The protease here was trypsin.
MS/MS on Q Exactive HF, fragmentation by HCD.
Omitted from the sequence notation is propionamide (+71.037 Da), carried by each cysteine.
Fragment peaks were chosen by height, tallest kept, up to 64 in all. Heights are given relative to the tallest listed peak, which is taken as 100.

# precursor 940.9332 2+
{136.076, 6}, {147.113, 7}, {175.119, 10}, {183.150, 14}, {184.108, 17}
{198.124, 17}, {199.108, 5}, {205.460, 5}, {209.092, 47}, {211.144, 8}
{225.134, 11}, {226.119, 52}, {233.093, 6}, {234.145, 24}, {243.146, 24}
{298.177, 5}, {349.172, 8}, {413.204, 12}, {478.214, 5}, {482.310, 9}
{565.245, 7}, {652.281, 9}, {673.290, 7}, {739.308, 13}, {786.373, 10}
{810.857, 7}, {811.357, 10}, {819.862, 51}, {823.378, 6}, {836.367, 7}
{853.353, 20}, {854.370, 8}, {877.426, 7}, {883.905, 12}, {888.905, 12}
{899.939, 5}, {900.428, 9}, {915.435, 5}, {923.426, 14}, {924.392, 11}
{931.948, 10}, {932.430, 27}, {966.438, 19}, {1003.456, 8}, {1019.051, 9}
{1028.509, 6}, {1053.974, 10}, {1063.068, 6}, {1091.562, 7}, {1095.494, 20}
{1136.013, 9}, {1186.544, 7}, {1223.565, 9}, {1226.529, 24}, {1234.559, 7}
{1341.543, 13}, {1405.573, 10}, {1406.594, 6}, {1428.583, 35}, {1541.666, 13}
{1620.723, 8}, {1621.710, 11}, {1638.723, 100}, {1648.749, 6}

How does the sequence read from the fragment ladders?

Neutral precursor mass: 1879.852 Da, from m/z 940.9332 at charge 2+.

y-ion ladder, read starting at the C-terminus, from H2O plus a proton (19.018):
y1 147.113: +128.095 = K
y2 234.145: +87.032 = S
y3 349.172: +115.027 = D
y4 478.214: +129.042 = E
y5 565.245: +87.031 = S
y6 652.281: +87.036 = S
y7 739.308: +87.027 = S
y8 853.353: +114.045 = N
y9 966.438: +113.085 = L/I
y10 1095.494: +129.056 = E
y11 1226.529: +131.035 = M
y12 1341.543: +115.014 = D
y13 1428.583: +87.040 = S
y14 1541.666: +113.083 = L/I
y15 1638.723: +97.057 = P
Step from the final y ion to the whole peptide (MH+): 242.14 = a gap (could be E + L/I, or K + N, in either order)

Here is the b series, read from the N-terminus and starting from a proton (1.007):
b2 243.146: +242.139 = a gap (could be E + L/I, or K + N, in either order)
b? 786.373: +543.227 = an unresolved gap
b? 915.435: +129.062 = E
b? 1028.509: +113.074 = L/I

So far the sequence reads [242.139]PLSDMELNSSSEDSK, with masses in place of the unread parts. Mass does not tell L from I, so L stands for either.

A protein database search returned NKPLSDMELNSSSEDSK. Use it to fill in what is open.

242.139: NK, 242.138 by calculation
The peptide's calculated mass is 1879.847 Da.

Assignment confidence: near certain, 99%
Fragment annotation: y1 147.113, y2 234.145, y3 349.172, y4 478.214, y5 565.245, y6 652.281, y7 739.308, y8 853.353, y9 966.438, y10 1095.494, y11 1226.529, y12 1341.543, y13 1428.583, y14 1541.666, y15 1638.723, y15++ 819.862, y16++ 883.905, b2 243.146, b7 786.373, b8 915.435, b9 1028.509, y15-H2O 1620.723, y15-NH3 1621.710, y15-H2O++ 810.857, y15-NH3++ 811.357, b2-H2O 225.134, b2-NH3 226.119, int. PL-CO 183.150, int. PL 211.144, int. PLS 298.177, int. PLSD 413.204, int. PLSDME 673.290